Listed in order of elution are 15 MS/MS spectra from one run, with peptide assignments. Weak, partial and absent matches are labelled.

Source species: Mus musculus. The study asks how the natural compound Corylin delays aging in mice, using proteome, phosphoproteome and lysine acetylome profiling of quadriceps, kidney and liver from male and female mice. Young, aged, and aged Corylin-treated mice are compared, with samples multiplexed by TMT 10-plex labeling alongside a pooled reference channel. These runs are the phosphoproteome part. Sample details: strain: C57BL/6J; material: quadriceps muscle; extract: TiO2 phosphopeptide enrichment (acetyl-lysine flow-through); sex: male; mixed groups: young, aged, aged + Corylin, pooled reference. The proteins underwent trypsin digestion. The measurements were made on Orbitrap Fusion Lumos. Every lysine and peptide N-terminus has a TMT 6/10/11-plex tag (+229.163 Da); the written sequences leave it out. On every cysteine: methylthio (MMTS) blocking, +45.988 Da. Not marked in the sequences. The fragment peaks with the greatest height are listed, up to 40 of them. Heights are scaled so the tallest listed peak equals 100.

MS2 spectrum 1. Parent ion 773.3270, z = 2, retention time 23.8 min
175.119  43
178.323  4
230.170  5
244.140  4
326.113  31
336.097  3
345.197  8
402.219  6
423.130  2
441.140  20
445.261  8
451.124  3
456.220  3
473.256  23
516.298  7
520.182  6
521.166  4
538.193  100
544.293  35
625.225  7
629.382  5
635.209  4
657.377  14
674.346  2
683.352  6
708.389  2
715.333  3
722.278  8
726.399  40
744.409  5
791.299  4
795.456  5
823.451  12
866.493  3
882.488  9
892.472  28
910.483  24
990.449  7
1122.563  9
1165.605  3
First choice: DGAALSPS[+79.9663]PDCR isolated at M+2 80%; alternatively DGAALS[+79.9663]PSPDCR isolated at M+2 15%
The site of the modification is ambiguous.
From protein: Titin (Ttn, A2ASS6)
Assigned peaks for the leading candidate:
175.119  y1
230.170  cleaved tag
345.197  b1
402.219  b2
445.261  a3
473.256  b3
516.298  a4
544.293  b4
629.382  a5
657.377  b5
726.399  b6-H2O
744.409  b6
823.451  b7-H2O
910.483  b8-H3PO4
990.449  b8-H2O
1122.563  b10-H3PO4

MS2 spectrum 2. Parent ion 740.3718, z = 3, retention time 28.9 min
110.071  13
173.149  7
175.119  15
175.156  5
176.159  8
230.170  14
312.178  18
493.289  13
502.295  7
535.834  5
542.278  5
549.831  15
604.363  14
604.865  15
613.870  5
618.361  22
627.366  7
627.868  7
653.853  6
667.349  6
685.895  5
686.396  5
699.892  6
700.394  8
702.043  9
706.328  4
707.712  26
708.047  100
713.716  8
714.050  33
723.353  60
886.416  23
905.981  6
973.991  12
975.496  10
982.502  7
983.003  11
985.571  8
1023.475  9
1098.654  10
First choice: S[+79.9663]KAEELHYPQGEHR 90%
Intensity explained: 49% | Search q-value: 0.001 | From protein: Reticulocalbin-2 (Rcn2, Q8BP92)
Assigned peaks:
110.071  imm H
175.119  y1
230.170  cleaved tag
312.178  y2
493.289  b5-H3PO4²⁺
542.278  b5²⁺
549.831  b6-H3PO4²⁺
618.361  b7-H3PO4²⁺
667.349  b7²⁺
699.892  b8-H3PO4²⁺
700.394  b8-H3PO4²⁺ iso1
706.328  y6-NH3
707.712  prec-H3PO4³⁺
723.353  y6
886.416  y7
985.571  b5-H3PO4
1023.475  y8
1098.654  b6-H3PO4

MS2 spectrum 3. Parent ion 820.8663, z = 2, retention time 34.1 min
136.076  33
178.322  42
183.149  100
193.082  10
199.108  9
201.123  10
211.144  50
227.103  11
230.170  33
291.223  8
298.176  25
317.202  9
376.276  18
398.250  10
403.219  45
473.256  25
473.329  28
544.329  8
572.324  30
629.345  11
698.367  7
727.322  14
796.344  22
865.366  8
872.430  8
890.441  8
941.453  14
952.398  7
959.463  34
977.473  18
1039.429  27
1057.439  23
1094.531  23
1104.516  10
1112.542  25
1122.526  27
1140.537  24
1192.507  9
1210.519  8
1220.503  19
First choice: SSS[+79.9663]VGSSSSYPISS 55%; alternatively SS[+79.9663]SVGSSSSYPISS 40%
The site of the modification is ambiguous.
From protein: Plectin (Plec, Q9QXS1)
Assigned peaks for the leading candidate:
136.076  imm Y
193.082  y2
230.170  cleaved tag
298.176  PIS internal
317.202  b1
403.219  y4
473.256  b3-H3PO4
572.324  b4-H3PO4
629.345  b5-H3PO4
727.322  b5
796.344  b6-H2O
890.441  b8-H3PO4
977.473  b9-H3PO4
1057.439  b9-H2O
1140.537  b10-H3PO4
1220.503  b10-H2O

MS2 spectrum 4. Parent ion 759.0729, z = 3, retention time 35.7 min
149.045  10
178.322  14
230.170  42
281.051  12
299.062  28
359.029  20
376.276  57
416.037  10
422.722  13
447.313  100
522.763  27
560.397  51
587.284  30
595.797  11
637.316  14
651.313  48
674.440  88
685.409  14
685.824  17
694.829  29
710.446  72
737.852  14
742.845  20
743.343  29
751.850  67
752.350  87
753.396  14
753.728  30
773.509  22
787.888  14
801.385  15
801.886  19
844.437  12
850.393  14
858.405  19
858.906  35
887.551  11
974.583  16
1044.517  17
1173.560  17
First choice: RQ[+0.9840]AEEAEEQSNVNLAK 95%
Intensity explained: 79% | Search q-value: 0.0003
Assigned peaks:
230.170  cleaved tag
376.276  y1
422.722  b5²⁺
447.313  y2
522.763  b7²⁺
560.397  y3
587.284  b8²⁺
651.313  b9²⁺
674.440  y4
685.824  b10-H2O²⁺
694.829  b10²⁺
742.845  b11-H2O²⁺
743.343  b11-NH3²⁺
751.850  b11²⁺
752.350  b11²⁺ iso1
753.396  prec-NH3³⁺
753.728  prec-NH3³⁺ iso1
773.509  y5
801.385  b12²⁺
801.886  b12²⁺ iso1
844.437  b5
858.405  b13²⁺
858.906  b13²⁺ iso1
887.551  y6
974.583  y7
1044.517  b7
1173.560  b8

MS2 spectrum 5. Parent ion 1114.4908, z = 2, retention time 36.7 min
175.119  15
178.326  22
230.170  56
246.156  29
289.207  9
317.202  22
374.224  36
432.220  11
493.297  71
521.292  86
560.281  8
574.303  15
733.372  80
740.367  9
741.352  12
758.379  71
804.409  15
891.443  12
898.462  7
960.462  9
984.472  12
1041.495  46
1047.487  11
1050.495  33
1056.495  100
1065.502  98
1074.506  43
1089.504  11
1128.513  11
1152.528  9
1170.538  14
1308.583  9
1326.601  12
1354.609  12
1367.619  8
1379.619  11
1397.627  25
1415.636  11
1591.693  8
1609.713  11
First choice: SGFPDASS[+79.9663]EGPEPTQGEAR 95%
Intensity explained: 72% | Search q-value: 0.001 | From protein: Caveolae-associated protein 1 (Cavin1, O54724)
Assigned peaks:
175.119  y1
230.170  cleaved tag
246.156  y2
289.207  a1
317.202  b1
374.224  b2
432.220  y4
493.297  a3
521.292  b3
560.281  y5
733.372  b5
740.367  y7-H2O
741.352  y7-NH3
758.379  y7
804.409  b6
891.443  b7
960.462  b8-H3PO4
984.472  y9
1041.495  y10
1065.502  prec-H3PO4²⁺
1089.504  b9-H3PO4
1152.528  y11-H2O
1170.538  y11
1326.601  y13-H3PO4
1397.627  y14-H3PO4
1609.713  y16-H3PO4

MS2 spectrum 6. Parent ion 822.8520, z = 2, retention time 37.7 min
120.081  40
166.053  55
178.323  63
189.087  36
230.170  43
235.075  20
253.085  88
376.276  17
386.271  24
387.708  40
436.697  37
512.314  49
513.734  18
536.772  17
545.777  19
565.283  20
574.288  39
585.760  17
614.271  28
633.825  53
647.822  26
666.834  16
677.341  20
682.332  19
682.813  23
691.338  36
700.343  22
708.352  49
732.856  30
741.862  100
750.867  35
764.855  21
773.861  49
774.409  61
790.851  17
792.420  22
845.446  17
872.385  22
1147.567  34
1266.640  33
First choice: RGS[+79.9663]FDATGSGFSM[+15.9949] 99%
Intensity explained: 54% | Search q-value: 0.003 | From protein: Plectin (Plec, Q9QXS1)
Assigned peaks:
120.081  imm F
166.053  y1
189.087  y2-CH4SO
230.170  cleaved tag
235.075  y2-H2O
253.085  y2
386.271  b1
512.314  b3-H3PO4
513.734  b7-H2O²⁺
545.777  b9-H3PO4²⁺
574.288  b10-H3PO4²⁺
585.760  b9-H2O²⁺
614.271  b10-H2O²⁺
647.822  b11-H3PO4²⁺
691.338  b12-H3PO4²⁺
773.861  prec-H3PO4²⁺
774.409  b5-H3PO4
790.851  prec-CH4SO²⁺
845.446  b6-H3PO4
872.385  b5
1147.567  b10-H3PO4

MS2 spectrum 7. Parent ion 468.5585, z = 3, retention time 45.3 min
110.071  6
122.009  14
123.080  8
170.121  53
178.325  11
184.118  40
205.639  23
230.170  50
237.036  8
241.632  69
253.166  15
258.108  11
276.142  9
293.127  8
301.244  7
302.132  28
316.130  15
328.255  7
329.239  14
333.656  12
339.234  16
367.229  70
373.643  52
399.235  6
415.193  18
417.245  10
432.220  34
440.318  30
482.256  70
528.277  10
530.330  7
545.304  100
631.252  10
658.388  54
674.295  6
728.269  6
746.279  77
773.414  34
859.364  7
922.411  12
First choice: HDCDLLREQ 99%
Intensity explained: 74% | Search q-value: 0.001
Assigned peaks:
110.071  imm H
184.118  b1²⁺
230.170  cleaved tag
241.632  b2²⁺
258.108  y2-H2O
316.130  b3²⁺
339.234  a1
367.229  b1
373.643  b4²⁺
399.235  LRE internal
415.193  y3-NH3
432.220  y3
482.256  b2
528.277  y4-NH3
545.304  y4
631.252  b3
658.388  y5
728.269  b4-H2O
746.279  b4
773.414  y6
859.364  b5
922.411  y7

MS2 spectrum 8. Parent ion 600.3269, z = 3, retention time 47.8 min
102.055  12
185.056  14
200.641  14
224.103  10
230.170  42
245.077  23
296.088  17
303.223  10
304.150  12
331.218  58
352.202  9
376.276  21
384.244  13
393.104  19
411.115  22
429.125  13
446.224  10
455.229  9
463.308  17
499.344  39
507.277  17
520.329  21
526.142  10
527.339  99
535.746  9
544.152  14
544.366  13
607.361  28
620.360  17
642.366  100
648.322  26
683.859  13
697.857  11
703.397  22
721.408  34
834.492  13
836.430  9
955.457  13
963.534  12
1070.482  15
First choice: YNLTLENN[+0.9840]SGSK 99%
Intensity explained: 30% | From protein: Titin (Ttn, A2ASS6)
Assigned peaks:
102.055  imm E
230.170  cleaved tag
376.276  y1
463.308  y2
507.277  b2
520.329  y3
607.361  y4
620.360  b3
703.397  b4-H2O
721.408  b4
834.492  b5
836.430  y6
963.534  b6

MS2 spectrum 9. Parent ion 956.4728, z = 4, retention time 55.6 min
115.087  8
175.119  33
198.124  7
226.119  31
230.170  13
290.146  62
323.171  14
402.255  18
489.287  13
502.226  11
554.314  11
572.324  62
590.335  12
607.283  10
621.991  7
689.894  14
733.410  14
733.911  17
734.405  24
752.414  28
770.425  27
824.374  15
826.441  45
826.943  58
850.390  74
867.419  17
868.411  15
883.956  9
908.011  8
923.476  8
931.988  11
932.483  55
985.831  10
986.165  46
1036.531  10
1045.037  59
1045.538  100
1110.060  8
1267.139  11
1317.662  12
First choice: TASTPT[+79.9663]PPQTGGSLEPQPN[+0.9840]GESPQVAVIIRPDDR 90%
Intensity explained: 79% | From protein: Eukaryotic translation initiation factor 4 gamma 1 (Eif4g1, Q6NZJ6)
Assigned peaks:
175.119  y1
198.124  PQ-CO internal
226.119  PQ internal
230.170  cleaved tag
290.146  y2
323.171  PPQ internal
402.255  b2
489.287  b3
502.226  y4
572.324  b4-H2O
590.335  b4
621.991  y17³⁺
689.894  y12²⁺
733.410  y13²⁺
733.911  y13²⁺ iso1
770.425  b6-H3PO4
826.441  y15²⁺
826.943  y15²⁺ iso1
850.390  b6-H2O
883.956  y16²⁺
923.476  y17-H2O²⁺
931.988  prec-H3PO4⁴⁺
932.483  y17²⁺
985.831  y28³⁺
1036.531  y19-NH3²⁺
1045.037  y19²⁺
1045.538  y19²⁺ iso1

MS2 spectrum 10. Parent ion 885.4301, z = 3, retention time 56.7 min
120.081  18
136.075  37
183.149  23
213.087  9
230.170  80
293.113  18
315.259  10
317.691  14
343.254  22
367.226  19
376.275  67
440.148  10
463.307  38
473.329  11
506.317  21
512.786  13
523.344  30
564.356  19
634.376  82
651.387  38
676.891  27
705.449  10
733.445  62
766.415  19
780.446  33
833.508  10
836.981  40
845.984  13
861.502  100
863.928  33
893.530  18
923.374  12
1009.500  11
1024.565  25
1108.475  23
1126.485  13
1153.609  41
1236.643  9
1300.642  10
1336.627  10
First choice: LYQVQYEMPLCDQDSTSK isolated at M+2 99%
Intensity explained: 65% | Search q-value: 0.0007 | From protein: Synaptophysin-like protein 2 (Sypl2, O89104)
Assigned peaks:
136.075  imm Y
230.170  cleaved tag
293.113  YE internal
315.259  a1
343.254  b1
376.275  y1
463.307  y2
506.317  b2
564.356  y3
634.376  b3
651.387  y4
705.449  a4
733.445  b4
766.415  y5
833.508  a5
861.502  b5
1009.500  y7
1024.565  b6
1153.609  b7

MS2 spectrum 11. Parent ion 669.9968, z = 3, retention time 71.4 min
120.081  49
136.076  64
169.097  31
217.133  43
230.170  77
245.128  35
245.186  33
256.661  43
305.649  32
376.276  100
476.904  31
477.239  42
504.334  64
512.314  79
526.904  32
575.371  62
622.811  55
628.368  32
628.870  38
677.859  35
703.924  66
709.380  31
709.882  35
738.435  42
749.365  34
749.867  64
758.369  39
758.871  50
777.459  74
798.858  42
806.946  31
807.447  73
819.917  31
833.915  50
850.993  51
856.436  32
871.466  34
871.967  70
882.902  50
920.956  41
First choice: RGS[+79.9663]PAFLHSPSCPAII 55%
Assigned peaks:
120.081  imm F
230.170  cleaved tag
245.186  y2
256.661  b3-H3PO4²⁺
305.649  b3²⁺
512.314  b3-H3PO4
622.811  b9-H2O²⁺
749.365  b12-H3PO4²⁺

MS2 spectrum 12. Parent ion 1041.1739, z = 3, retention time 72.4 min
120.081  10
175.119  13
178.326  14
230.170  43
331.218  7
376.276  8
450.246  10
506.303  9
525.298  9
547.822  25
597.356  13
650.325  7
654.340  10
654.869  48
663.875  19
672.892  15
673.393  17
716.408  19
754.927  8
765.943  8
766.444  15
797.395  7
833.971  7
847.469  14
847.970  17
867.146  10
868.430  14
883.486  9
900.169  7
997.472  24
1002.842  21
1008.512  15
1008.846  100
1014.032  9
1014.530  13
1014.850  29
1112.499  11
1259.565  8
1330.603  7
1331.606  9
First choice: TGHQ[+0.9840]KT[+79.9663]VDLSGQAFDEAFAEFQR 90%
Intensity explained: 55% | From protein: Myomesin-1 (Myom1, Q62234)
Assigned peaks:
120.081  imm F
175.119  y1
230.170  cleaved tag
331.218  b1
450.246  y3
506.303  b5²⁺
525.298  b3
547.822  b6-H3PO4²⁺
597.356  b7-H3PO4²⁺
650.325  y5
654.340  b4
654.869  b8-H3PO4²⁺
754.927  b10-H3PO4²⁺
797.395  y6
847.469  b12-H3PO4²⁺
847.970  b12-H3PO4²⁺ iso1
868.430  y7
997.472  y8
1008.512  prec-H3PO4³⁺
1014.032  b15-H3PO4²⁺
1014.530  b15-H3PO4²⁺ iso1
1112.499  y9
1259.565  y10
1330.603  y11
1331.606  y11 iso1

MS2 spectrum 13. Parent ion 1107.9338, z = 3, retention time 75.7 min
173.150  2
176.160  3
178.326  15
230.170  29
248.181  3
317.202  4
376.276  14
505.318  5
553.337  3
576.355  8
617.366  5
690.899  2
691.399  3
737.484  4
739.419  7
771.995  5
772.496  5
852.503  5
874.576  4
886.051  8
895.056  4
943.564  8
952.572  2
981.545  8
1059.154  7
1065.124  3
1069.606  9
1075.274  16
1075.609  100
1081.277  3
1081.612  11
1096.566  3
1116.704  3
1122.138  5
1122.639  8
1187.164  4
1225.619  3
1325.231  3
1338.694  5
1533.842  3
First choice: SVTKLEKSIDDLEDELY[+79.9663]AQ[+0.9840]K 80%; alternatively SVTKLEKS[+79.9663]IDDLEDELYAQK isolated at M+1 5%
From protein: Tropomyosin alpha-1 chain (Tpm1, P58771)
Assigned peaks for the leading candidate:
230.170  cleaved tag
317.202  b1
376.276  y1
505.318  y2
576.355  y3
737.484  b7²⁺
771.995  b8-H2O²⁺
772.496  b8-H2O²⁺ iso1
874.576  b4
886.051  b10-H2O²⁺
895.056  b10²⁺
943.564  b11-H2O²⁺
952.572  b11²⁺
1065.124  b13-NH3²⁺
1075.274  prec-H3PO4³⁺
1116.704  b6
1122.138  b14-H2O²⁺
1122.639  b14-NH3²⁺
1187.164  b15-NH3²⁺

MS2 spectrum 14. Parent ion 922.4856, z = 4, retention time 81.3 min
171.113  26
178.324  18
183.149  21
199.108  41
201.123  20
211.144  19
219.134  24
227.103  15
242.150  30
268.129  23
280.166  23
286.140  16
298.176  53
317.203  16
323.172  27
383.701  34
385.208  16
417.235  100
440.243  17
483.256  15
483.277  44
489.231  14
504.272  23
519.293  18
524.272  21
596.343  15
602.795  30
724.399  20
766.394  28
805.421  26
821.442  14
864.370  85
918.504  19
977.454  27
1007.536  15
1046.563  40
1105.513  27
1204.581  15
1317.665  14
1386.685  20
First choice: SPS[+79.9663]PGELQVLSPLSPLSPEPPGAPVSQALQPTSL 90%
Intensity explained: 76% | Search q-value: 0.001 | From protein: Synaptopodin 2-like protein (Synpo2l, Q8BWB1)
Assigned peaks:
171.113  PT-CO internal
183.149  PL-CO internal
199.108  PT internal
201.123  y2-H2O
211.144  PL internal
219.134  y2
227.103  PE internal
242.150  LQ internal
268.129  PTS-H2O internal
280.166  LSP-H2O internal
286.140  PTS internal
298.176  LSP internal
317.203  b1
323.172  PPGA internal
385.208  SPLS internal
417.235  y4
483.256  PVSQA internal
483.277  b3-H3PO4
519.293  PPGAPV internal
524.272  PLSPE internal
596.343  PVSQAL internal
766.394  b6-H3PO4
864.370  b6
977.454  b7
1007.536  b8-H3PO4
1105.513  b8
1204.581  b9
1317.665  b10
1386.685  b11-H2O

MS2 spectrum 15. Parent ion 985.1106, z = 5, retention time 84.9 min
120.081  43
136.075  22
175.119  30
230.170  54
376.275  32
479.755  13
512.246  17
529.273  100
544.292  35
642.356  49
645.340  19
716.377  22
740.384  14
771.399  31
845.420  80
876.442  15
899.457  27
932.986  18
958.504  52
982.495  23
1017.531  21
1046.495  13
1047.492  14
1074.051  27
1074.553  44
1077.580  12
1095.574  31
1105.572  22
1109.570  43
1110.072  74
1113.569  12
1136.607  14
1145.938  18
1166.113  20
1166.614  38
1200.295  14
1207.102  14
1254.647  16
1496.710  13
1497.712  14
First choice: AQDTAELFFEDVRLPANALLGEENKGFYYLM[+15.9949]QELPQER isolated at M+2 85%; alternatively AQDTAELFFEDVRLPANALLGEEN[+0.9840]KGFYYLM[+15.9949]QELPQER isolated at M+1 10%
A deamidated peptide is hard to tell from a heavier isotope of the unmodified one.
Intensity explained: 86% | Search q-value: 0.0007 | From protein: Long-chain specific acyl-CoA dehydrogenase, mitochondrial (Acadl, P51174)
Assigned peaks for the leading candidate:
120.081  imm F
136.075  imm Y
175.119  y1
230.170  cleaved tag
512.246  y4-NH3
529.273  y4
544.292  b3
642.356  y5
645.340  b4
716.377  b5
771.399  y6
845.420  b6
876.442  b13²⁺
899.457  y7
932.986  b14²⁺
958.504  b7
982.495  y8-CH4SO
1046.495  y8
1047.492  y8 iso1
1074.051  b17²⁺
1074.553  b17²⁺ iso1
1077.580  b25³⁺
1095.574  y9-CH4SO
1105.572  b8
1109.570  b18²⁺
1110.072  b18²⁺ iso1
1166.113  b19²⁺
1166.614  b19²⁺ iso1
1496.710  b11
1497.712  b11 iso1